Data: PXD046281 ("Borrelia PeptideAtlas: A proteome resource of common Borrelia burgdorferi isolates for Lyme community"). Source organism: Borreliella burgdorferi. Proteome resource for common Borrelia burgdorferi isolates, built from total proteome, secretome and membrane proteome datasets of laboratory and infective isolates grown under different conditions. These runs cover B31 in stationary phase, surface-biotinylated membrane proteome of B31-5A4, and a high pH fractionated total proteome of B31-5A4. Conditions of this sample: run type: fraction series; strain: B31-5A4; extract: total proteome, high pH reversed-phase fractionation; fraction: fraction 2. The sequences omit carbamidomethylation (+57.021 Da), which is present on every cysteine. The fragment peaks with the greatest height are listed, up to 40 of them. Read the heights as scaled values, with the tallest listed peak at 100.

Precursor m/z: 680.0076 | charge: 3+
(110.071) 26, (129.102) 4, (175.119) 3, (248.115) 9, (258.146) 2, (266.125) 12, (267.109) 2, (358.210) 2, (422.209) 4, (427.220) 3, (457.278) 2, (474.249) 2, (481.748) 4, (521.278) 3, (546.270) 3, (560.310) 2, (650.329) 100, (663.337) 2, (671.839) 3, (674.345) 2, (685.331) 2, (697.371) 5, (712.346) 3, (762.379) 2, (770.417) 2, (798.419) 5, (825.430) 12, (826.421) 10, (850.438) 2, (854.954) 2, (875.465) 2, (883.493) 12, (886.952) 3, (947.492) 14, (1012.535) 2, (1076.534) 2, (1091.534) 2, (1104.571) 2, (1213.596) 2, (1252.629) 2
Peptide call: GAHPVSYLHEPSIEVM[Oxidation]QK
Reliability: secure
Other candidates: none close
PTMs: oxidation on M16; Formula: C90H140N24O28S; Theoretical neutral mass: 2036.9990 Da; Residues the ladder does not order: G1-H3, P4-Y7, S12-E14, M16-K18
Matched peaks:
| m/z | ion |
|---|---|
| 110.071 | immonium H |
| 129.102 | y1-H2O |
| 248.115 | b3-H2O |
| 258.146 | y2-NH3 |
| 266.125 | b3 |
| 267.109 | HE internal |
| 358.210 | y3-CH4SO |
| 422.209 | y3 |
| 427.220 | EPSI internal |
| 457.278 | y4-CH4SO |
| 474.249 | y8²⁺ |
| 481.748 | b9²⁺ |
| 521.278 | y4 |
| 546.270 | b10²⁺ |
| 560.310 | PVSYL internal |
| 697.371 | PVSYLH internal |
| 712.346 | b7 |
| 825.430 | b8 |
| 826.421 | b8 iso1 |
| 850.438 | y7 |
| 854.954 | y15-CH4SO²⁺ |
| 883.493 | y8-CH4SO |
| 886.952 | y15²⁺ |
| 947.492 | y8 |
| 1012.535 | y9-CH4SO |
| 1076.534 | y9 |
| 1091.534 | b10 |
| 1213.596 | y10 |